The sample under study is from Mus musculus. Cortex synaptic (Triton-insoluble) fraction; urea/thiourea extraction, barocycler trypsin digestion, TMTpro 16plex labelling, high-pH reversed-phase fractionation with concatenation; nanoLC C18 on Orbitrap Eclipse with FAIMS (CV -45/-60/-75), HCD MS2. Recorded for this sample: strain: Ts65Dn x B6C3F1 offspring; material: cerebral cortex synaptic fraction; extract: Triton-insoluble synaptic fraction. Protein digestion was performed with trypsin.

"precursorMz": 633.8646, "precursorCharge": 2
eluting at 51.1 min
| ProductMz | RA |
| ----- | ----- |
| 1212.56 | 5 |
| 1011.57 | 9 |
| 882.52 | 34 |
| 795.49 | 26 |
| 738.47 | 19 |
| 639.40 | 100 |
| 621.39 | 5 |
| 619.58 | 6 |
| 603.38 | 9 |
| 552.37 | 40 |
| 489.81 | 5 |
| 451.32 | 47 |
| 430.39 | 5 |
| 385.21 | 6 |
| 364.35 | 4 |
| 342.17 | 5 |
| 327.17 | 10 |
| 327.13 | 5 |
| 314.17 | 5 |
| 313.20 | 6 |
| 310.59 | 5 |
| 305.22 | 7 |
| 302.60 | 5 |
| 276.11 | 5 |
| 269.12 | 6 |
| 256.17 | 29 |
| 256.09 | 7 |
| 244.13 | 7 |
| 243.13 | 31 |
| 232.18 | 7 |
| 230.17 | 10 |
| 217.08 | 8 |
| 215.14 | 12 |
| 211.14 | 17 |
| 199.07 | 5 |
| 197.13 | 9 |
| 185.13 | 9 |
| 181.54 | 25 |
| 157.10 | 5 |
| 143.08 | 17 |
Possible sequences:
#1 AALESGVSTK[+304.2071]	99%
Elemental formula: C48[13C]7H96N12[15N]2O19
Calculated mass: 1265.7152 Da
Explained intensity: 73%
Backbone bonds with an ion: 8 of 9
Source protein: MAGUK p55 subfamily member 2 (Mpp2, Q9WV34)
Protein positions: 482-491
Species: Mus musculus
Order not shown by the fragments: none
Peaks accounted for:
| m/z | ion |
|---|---|
| 143.08 | b2 |
| 157.10 | internal GV |
| 185.13 | internal AL |
| 199.07 | internal ES-H2O |
| 215.14 | internal LE-CO |
| 217.08 | internal ES |
| 243.13 | internal LE |
| 244.13 | internal SGV |
| 256.17 | b3 |
| 305.22 | tag ion |
| 314.17 | internal ALE |
| 385.21 | b4 |
| 451.32 | y1 |
| 552.37 | y2 |
| 621.39 | y3-H2O |
| 639.40 | y3 |
| 738.47 | y4 |
| 795.49 | y5 |
| 882.52 | y6 |
| 1011.57 | y7 |